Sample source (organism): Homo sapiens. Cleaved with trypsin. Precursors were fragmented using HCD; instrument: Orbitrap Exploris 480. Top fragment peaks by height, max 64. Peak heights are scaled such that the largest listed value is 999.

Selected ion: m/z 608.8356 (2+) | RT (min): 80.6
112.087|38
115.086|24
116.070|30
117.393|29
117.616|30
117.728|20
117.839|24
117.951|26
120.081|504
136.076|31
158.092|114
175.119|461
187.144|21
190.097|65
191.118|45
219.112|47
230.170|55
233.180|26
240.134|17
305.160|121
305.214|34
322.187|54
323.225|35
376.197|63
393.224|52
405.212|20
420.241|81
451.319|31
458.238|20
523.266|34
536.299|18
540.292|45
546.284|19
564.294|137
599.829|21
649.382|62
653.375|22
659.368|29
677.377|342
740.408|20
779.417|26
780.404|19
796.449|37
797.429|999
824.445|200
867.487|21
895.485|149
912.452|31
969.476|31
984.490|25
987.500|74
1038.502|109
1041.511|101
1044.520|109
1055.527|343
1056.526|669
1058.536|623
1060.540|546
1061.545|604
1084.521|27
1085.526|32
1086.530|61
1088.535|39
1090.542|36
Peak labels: y1 175.12 | y2 322.19 | y3 393.22 | y4 540.29 | y5 653.38 | y6 740.41 | y7 797.43 | b1 420.24 | b3 564.29 | b4 677.38 | b5 824.45 | b6 895.49 | y1-17 158.09 | y2-17 305.16 | y3-17 376.20 | y4-17 523.27 | y7-18 779.42 | y7-17 780.40 | b3-18 546.28 | b4-18 659.37 | a3 536.30 | a4 649.38 | a5 796.45 | a6 867.49 | precursor-18^2 599.83 | int FA-28 191.12 | int FA 219.11 | int GSLF 405.21 | imm. R-17 112.09 | imm. F 120.08 | cleaved tag 305.21
What it could be: {"[+304.2071]-N[+0.9840]GSLFAFR": "very high, 99%"}
Explained intensity: 49%
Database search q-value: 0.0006
Taxon: Homo sapiens
Neutral mass: 1215.657 Da
Order not fixed by the main ion series: none